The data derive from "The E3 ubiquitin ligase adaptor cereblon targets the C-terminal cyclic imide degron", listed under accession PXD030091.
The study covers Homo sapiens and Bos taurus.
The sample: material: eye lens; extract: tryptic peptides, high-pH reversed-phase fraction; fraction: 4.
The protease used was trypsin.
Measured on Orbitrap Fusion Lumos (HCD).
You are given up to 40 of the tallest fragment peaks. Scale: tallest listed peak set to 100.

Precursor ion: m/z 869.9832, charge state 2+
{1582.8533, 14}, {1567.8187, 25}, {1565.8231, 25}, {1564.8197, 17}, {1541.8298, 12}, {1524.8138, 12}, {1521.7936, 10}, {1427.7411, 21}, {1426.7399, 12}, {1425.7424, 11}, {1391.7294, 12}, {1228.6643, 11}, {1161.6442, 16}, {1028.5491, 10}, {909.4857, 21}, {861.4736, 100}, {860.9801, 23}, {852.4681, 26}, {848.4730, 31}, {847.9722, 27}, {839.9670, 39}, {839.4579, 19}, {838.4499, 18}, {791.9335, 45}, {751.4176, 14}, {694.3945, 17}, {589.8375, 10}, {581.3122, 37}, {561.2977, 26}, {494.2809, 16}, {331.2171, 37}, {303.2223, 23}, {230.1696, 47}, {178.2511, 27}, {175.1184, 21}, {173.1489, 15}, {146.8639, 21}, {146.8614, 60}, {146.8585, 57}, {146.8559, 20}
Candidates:
1) (tmt)-TYSLGSALRPTTSR (99%)
Chemical formula: C72[13C]4H128N21[15N]O24; Calculated monoisotopic mass: 1737.9576 Da; Intensity explained: 45%; Bonds covered: 9 of 13; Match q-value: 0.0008; Protein: Vimentin (VIM, P48616); Organism: Bos taurus
Fragment annotation:
y1 175.1184
cleaved tag 230.1696
a1 303.2223
b1 331.2171
b2 494.2809
y5 561.2977
b3 581.3122
b9²⁺ 589.8375
b4 694.3945
b5 751.4176
b6 838.4499
p-H2O²⁺ 860.9801
p-NH3²⁺ 861.4736
b7 909.4857
y10-NH3 1028.5491
b9-NH3 1161.6442
y12-NH3 1228.6643
y13-NH3 1391.7294